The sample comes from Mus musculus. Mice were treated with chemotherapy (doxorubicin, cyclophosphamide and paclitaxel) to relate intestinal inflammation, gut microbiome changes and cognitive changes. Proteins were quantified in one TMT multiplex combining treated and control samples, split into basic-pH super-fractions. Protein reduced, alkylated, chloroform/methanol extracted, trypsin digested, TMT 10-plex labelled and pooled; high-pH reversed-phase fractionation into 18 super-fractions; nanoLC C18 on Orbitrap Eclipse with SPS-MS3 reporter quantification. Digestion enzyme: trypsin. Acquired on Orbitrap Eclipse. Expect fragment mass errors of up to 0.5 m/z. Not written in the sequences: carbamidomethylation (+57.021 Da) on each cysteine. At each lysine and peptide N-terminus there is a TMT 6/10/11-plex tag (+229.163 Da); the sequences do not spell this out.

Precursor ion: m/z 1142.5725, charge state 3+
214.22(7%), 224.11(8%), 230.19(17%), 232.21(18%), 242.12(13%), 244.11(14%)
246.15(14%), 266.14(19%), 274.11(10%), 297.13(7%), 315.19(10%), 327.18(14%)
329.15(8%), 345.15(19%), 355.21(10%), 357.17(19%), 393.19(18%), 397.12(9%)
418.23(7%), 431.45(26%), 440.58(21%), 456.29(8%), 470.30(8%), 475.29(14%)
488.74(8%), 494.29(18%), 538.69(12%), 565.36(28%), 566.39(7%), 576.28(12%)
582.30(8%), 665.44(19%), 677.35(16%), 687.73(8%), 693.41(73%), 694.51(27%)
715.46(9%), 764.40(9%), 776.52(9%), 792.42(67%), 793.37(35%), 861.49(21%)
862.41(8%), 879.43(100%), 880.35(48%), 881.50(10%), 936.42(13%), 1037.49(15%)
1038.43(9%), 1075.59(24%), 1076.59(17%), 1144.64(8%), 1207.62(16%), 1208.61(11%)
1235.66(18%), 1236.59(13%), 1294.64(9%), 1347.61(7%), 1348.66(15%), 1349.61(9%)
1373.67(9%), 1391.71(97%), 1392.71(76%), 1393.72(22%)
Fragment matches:
ion	m/z
b6	879.43
y13	1391.71
y13 isotope	1392.71
b4	693.41
b5	792.42
b6 isotope	880.35
b5 isotope	793.37
b3	565.36
b4 isotope	694.51
b8	1075.59
b6-H2O or b14++	861.49
a4	665.44
b9	1235.66
b2	494.29
y2	232.21
b1	393.19
b8 isotope	1076.59
y6	677.35
y11	1207.62
b10	1348.66
y9	1037.49
y4	475.29
y8	936.42
b9 isotope	1236.59
y5	576.28
y11 isotope	1208.61
b10 isotope	1349.61
y13-H2O	1373.67
y12	1294.64
y7	776.52
y9 isotope	1038.43
y2-H2O	214.22
y3	418.23
b3 isotope	566.39
Possible sequences:
  YTAQVSPVCLASTNEALPSGLTCVTTGWGR | 0.99
Mods: only the fixed ones; Chemical formula: C145[13C]4H238N39[15N]O48S2; Calculated monoisotopic mass: 3424.6958 Da; Cleavages seen: 20 of 29; Organism: Mus musculus; Observed mass: 3424.696 Da; Residues the ladder does not order: P7-V8, A11-L17, G20-L21, G29-R30